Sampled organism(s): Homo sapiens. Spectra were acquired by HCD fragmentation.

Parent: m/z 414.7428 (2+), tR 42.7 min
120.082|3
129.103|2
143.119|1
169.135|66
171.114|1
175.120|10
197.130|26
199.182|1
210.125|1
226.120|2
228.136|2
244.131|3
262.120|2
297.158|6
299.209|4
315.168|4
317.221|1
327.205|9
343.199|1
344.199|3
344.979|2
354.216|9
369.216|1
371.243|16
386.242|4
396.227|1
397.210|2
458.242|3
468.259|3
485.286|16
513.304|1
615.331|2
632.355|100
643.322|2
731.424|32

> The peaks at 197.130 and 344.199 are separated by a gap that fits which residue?
Difference 147.069, in line with phenylalanine (F) (residue mass 147.068).

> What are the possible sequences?
PVFNPVR
P(correct): 99%

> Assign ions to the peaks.
120.082  F immonium
169.135  a2
175.120  y1
197.130  b2
262.120  internal-FN
344.199  b3
354.216  y3-NH3
371.243  y3
458.242  b4
468.259  y4-NH3
485.286  y4
615.331  y5-NH3
632.355  y5
731.424  y6

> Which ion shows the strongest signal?
It is y5 at m/z 632.355: the last 5 residues (FNPVR), charge 1+.

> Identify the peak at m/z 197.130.
Ion: b2. m/z: 197.130. Corresponds to the first 2 residues (PV), charge 1+.